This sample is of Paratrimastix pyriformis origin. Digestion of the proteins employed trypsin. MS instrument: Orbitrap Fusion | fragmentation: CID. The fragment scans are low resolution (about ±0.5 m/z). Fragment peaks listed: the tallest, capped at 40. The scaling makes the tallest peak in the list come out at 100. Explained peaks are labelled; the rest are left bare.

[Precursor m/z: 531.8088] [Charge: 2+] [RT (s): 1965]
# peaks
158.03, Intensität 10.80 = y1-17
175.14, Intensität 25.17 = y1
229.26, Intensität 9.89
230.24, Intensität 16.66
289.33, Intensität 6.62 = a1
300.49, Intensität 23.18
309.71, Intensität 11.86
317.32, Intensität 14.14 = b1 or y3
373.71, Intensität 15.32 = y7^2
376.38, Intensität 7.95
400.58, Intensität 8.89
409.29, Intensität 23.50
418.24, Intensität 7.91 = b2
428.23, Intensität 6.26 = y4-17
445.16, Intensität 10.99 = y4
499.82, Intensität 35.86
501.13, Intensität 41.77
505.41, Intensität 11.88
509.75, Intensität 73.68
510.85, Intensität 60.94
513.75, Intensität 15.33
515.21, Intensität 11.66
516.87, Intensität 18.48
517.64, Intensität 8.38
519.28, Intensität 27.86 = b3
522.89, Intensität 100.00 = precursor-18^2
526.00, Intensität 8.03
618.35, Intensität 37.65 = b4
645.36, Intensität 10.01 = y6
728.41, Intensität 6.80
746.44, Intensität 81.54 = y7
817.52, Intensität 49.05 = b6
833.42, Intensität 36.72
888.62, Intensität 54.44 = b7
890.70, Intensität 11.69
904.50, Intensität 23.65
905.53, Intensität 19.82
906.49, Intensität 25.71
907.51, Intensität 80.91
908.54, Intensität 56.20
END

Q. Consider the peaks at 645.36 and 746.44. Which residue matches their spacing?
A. The gap comes to 101.08. The residue that fits is threonine (T), residue mass 101.05.

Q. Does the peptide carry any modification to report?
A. Yes, report a TMT 6/10/11-plex tag on the N-terminus.

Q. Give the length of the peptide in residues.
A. Residue count: 8.

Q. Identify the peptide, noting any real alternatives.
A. [TMT6plex]-STTVQAAR
P(correct): 99%